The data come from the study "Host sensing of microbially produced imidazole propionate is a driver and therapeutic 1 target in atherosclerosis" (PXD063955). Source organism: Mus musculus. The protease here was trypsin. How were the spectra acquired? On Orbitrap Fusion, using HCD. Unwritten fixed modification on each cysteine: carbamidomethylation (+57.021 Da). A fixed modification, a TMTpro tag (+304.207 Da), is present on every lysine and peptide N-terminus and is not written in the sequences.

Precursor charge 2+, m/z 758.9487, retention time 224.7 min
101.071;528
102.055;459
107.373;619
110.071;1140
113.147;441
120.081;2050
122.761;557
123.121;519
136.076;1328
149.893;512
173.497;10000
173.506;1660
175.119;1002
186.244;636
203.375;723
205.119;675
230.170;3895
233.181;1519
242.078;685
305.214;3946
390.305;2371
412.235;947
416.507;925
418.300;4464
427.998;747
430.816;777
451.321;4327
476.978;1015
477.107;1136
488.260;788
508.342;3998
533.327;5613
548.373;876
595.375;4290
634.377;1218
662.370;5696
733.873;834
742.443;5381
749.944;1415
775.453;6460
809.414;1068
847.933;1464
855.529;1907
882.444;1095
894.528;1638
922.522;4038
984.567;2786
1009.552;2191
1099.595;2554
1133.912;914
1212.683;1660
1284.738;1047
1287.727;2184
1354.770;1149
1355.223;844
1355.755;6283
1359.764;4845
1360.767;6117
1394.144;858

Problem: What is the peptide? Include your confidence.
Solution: IDELFSGK (near certain, 99%)

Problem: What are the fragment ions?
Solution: 102.055 (imm E), 120.081 (imm F), 305.214 (intact tag), 390.305 (a1+), 418.300 (b1+), 451.321 (y1+), 508.342 (y2+), 533.327 (b2+), 595.375 (y3+), 634.377 (a3+), 662.370 (b3+), 742.443 (y4+), 749.944 (prec-H2O++), 775.453 (b4+), 855.529 (y5+), 894.528 (a5+), 922.522 (b5+), 984.567 (y6+), 1009.552 (b6+), 1099.595 (y7+)